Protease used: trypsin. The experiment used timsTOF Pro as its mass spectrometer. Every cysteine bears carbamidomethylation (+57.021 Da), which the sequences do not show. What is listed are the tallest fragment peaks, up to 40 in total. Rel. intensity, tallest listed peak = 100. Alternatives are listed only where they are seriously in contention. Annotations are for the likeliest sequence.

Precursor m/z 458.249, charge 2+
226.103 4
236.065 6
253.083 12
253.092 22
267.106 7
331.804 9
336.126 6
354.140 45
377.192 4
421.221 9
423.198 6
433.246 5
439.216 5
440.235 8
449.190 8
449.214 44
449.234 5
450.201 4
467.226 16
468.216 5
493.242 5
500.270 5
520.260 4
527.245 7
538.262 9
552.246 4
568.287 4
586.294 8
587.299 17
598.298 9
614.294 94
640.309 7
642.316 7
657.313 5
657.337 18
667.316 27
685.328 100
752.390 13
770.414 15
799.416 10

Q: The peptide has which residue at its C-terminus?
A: Residue: valine (V).

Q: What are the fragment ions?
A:
685.328  b6
614.294  b5
354.140  b3
449.214  b4-H2O
667.316  b6-H2O
253.092  b2
657.337  a6
467.226  b4
586.294  a5
336.126  b3-H2O
433.246  internal TLFA

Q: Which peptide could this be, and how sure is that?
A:
1) DHTLFALV	highly likely

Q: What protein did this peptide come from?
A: Large ribosomal subunit protein bL27 (rpmA, B8GYX1), residues 56 to 63.

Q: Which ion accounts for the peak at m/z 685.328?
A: You are looking at b6 at m/z 685.328, which corresponds to the first 6 residues (DHTLFA), charge 1+.

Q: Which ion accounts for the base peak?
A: The peak at m/z 685.328 comes from b6, that is, the first 6 residues (DHTLFA), charge 1+.

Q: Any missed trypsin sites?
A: None were missed.